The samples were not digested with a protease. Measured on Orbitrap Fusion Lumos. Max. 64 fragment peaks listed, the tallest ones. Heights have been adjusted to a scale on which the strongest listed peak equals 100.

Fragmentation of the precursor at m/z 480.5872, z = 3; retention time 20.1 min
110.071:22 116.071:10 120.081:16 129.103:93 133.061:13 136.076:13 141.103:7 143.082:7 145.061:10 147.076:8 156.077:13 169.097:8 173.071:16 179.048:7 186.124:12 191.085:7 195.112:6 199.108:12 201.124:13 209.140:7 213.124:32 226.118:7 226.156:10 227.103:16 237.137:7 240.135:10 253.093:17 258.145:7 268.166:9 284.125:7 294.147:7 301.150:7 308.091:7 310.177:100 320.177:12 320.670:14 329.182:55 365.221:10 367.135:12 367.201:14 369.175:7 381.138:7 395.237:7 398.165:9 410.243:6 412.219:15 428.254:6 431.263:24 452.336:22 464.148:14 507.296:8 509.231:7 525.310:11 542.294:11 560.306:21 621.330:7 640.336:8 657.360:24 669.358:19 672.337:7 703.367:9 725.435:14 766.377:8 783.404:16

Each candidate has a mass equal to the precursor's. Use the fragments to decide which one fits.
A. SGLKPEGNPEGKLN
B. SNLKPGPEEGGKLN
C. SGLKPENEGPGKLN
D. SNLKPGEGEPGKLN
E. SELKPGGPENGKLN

The answer is SGLKPEGNPEGKLN, option A. b and y ions with a match: 9 for A, 3 for B, 4 for C, 5 for D and 3 for E.

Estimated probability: 0.99
Peak assignments: 329.18 = y6++, 657.36 = y6, 431.26 = y4, 560.31 = y5, 669.36 = b7, 783.40 = b8, 412.22 = KPEG internal, 320.67 = y6-NH3++, 133.06 = y1, 320.18 = y6-H2O++, 542.29 = y5-H2O, 240.14 = b3-H2O, 145.06 = b2, 398.17 = PEGN internal, 766.38 = b8-NH3, 640.34 = y6-NH3, 258.15 = b3, 284.13 = PEG internal, 428.25 = EGKL internal